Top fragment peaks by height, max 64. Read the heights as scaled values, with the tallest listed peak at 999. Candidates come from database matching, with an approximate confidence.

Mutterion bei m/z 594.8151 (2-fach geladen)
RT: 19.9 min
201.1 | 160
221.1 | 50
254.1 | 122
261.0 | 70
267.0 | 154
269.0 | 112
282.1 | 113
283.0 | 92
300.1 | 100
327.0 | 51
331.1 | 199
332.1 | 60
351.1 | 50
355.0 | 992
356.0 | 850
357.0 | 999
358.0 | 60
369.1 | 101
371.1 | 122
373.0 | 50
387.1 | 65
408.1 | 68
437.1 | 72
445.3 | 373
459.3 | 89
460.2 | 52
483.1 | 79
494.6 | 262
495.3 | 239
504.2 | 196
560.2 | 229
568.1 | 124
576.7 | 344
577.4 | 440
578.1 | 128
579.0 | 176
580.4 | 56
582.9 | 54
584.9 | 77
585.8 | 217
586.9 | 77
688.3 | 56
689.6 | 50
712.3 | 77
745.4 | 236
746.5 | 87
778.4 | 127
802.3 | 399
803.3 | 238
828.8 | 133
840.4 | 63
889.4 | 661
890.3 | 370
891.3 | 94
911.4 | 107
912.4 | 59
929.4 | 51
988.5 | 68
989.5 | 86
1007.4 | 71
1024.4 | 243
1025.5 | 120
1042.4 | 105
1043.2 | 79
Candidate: EAVSGGQTQAIK
Est. probability: 99%
Theoretical neutral mass: 1187.6146 Da
Share of listed intensity explained: 41%
Bonds covered: 10 of 11
Order taken from the database: E1-A2
Annotated peaks: 331.1 (y3); 459.3 (y4); 560.2 (y5); 688.3 (y6); 745.4 (y7); 802.3 (y8); 889.4 (y9); 445.3 (y9^2+); 988.5 (y10); 201.1 (b2); 300.1 (b3); 387.1 (b4); 929.4 (b10); 1042.4 (b11); 282.1 (b3-H2O); 369.1 (b4-H2O); 483.1 (b6-H2O); 712.3 (b8-H2O); 840.4 (b9-H2O); 911.4 (b10-H2O); 1024.4 (b11-H2O); 585.8 (precursor-H2O^2+); 746.5 (y7 isotope); 803.3 (y8 isotope); 890.3 (y9 isotope); 1025.5 (b11-H2O isotope); 1043.2 (b11 isotope)

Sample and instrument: Cleaved with trypsin. Method used for fragmentation: CID. Fragment masses are of low resolution, good to about 0.5 m/z.